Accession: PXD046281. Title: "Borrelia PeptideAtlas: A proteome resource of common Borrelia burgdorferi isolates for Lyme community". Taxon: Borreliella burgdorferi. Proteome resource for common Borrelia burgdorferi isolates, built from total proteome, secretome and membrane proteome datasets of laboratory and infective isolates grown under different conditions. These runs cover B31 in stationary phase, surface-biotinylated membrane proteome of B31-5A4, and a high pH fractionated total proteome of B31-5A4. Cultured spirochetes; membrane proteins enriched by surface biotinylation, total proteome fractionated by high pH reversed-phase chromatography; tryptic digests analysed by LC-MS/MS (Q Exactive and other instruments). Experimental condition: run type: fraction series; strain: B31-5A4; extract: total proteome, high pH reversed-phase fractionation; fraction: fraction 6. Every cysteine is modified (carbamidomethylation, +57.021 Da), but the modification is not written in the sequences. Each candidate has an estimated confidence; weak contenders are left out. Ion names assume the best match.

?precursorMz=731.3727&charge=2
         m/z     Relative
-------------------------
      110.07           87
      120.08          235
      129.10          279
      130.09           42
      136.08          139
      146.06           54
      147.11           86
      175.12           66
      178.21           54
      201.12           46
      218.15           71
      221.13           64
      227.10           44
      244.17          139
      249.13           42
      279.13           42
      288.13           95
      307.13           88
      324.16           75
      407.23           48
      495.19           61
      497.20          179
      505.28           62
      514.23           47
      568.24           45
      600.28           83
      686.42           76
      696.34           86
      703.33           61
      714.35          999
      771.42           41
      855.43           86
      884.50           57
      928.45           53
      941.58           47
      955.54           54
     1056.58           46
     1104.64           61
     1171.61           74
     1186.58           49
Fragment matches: 147.11: y1+ | 244.17: y2+ | 407.23: y3+ | 771.42: y6+ | 884.50: y7+ | 955.54: y8+ | 1056.58: y9+ | 1171.61: y10+ | 129.10: y1-H2O+ | 130.09: y1-NH3+ | 110.07: Imm-H | 120.08: Imm-F | 136.08: Imm-Y
Peptide call: [Acetyl]-TFDTAINHLYPK
Reliability: 99%
Other candidates: nothing close
PTMs: acetylation on the N-terminus; Elemental formula: C68H100N16O20; Theoretical neutral mass: 1460.7300 Da; Explained intensity: 33%; Observed mass: 1460.731 Da; Stretches of unproven order: T1-F2, N7-L9